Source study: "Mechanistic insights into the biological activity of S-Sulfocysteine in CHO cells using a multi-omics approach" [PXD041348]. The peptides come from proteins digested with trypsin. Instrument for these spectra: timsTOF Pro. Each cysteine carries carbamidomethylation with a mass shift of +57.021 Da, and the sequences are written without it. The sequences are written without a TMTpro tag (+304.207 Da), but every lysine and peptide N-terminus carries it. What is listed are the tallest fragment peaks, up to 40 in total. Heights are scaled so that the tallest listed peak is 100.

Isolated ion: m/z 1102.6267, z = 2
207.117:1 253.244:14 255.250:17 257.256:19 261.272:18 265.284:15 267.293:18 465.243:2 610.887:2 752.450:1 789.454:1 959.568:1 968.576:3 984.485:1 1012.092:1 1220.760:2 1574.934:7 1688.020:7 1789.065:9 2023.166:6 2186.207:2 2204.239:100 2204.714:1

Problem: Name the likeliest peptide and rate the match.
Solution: CPLLKPWALTFSY
Confidence: very strong, 99%

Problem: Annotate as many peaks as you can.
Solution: 465.24 -> b1 | 752.45 -> b7²⁺ | 959.57 -> b11-H2O²⁺ | 968.58 -> b11²⁺ | 984.49 -> y8 | 1012.09 -> b12²⁺ | 1220.76 -> b5 | 1574.93 -> b8 | 1688.02 -> b9 | 1789.07 -> b10 | 2023.17 -> b12 | 2204.24 -> prec

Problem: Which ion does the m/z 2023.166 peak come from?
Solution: At m/z 2023.166 the ion is b12, which denotes the first 12 residues (CPLLKPWALTFS), charge 1+.

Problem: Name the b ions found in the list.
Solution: b1, b5, b7, b8, b9, b10, b11 and b12.

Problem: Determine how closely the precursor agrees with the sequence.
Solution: The mass error is +1.3 ppm, as the calculated m/z is 1102.6253.